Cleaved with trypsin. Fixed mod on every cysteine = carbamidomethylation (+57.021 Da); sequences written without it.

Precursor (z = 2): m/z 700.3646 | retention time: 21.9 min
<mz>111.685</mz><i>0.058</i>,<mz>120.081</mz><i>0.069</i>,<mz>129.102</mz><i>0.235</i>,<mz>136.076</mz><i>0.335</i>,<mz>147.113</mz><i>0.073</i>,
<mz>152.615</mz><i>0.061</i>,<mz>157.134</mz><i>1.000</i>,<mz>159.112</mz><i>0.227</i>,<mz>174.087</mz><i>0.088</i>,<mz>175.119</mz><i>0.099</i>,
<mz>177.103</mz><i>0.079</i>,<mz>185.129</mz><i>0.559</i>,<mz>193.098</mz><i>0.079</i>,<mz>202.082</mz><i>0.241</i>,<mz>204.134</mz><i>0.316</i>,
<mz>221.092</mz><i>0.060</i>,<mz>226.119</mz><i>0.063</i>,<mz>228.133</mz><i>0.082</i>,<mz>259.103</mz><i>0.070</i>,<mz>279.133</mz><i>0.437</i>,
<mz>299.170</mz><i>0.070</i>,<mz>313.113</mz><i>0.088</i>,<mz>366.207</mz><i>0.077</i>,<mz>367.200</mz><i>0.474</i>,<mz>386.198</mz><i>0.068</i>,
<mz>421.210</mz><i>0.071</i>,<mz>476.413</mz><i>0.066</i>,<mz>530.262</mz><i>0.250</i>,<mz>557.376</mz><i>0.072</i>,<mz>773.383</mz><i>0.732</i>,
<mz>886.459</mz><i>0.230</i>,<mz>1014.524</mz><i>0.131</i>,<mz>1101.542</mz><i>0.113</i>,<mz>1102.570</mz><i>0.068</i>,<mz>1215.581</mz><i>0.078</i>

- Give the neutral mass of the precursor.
  The expression (m/z − 1.00728) × 2 evaluates to 1398.715 Da.

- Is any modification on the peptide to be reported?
  No, none.

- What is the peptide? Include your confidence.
  ALNSGAIGSVYYGK [99%]

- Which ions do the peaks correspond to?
  a2+ (157.134) | y7+ (773.383) | b2+ (185.129) | y3+ (367.200) | imm. Y (136.076) | y2+ (204.134) | y4+ (530.262) | internal NS (202.082) | y1-H2O+ (129.102) | y8+ (886.459) | y10+ (1014.524) | y11+ (1101.542) | internal NS-CO (174.087) | internal LN (228.133) | internal YG-CO (193.098) | y12+ (1215.581) | y1+ (147.113) | internal NSG (259.103) | b3+ (299.170) | b4+ (386.198) | internal YG (221.092)

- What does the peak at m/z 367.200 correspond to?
  At m/z 367.200 the ion is y3+, which denotes the last 3 residues (YGK), charge 1+.

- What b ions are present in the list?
  b2, b3 and b4.

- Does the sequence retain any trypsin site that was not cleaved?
  The peptide contains none.